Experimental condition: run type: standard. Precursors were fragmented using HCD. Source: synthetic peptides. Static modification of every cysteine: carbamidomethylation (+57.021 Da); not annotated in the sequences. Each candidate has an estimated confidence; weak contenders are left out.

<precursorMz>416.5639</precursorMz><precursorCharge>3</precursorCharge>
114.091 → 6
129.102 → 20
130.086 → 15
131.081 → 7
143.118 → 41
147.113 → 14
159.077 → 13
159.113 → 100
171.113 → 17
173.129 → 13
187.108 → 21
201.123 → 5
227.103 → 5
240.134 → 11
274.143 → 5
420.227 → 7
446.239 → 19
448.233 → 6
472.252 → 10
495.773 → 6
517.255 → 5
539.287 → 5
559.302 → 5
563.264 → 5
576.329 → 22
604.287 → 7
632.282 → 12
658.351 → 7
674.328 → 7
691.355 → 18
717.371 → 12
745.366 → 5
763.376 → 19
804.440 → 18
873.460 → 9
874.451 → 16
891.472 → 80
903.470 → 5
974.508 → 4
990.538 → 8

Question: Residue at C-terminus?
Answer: That is lysine (K).

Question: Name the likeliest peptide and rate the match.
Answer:
* VASVSLDRCIK | 99%

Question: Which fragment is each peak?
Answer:
y1-H2O 129.102
y1-NH3 130.086
internal-AS-CO 131.081
a2 143.118
y1 147.113
internal-AS 159.077
internal-SV-CO 159.113
b2 171.113
internal-SL-CO 173.129
internal-SV 187.108
internal-SL 201.123
b3-H2O 240.134
y3 420.227
y7++ 446.239
internal-SLDR 472.252
y8++ 495.773
y9++ 539.287
y4-NH3 559.302
y4 576.329
y5-NH3 674.328
y5 691.355
y6 804.440
y7-H2O 873.460
y7-NH3 874.451
y7 891.472
y8 990.538

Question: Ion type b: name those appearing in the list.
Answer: b2.

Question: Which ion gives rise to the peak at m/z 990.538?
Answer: Peak m/z 990.538 -> y8: the last 8 residues (VSLDRCIK), charge 1+.

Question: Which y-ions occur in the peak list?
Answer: y1, y3, y4, y5, y6, y7, y8 and y9.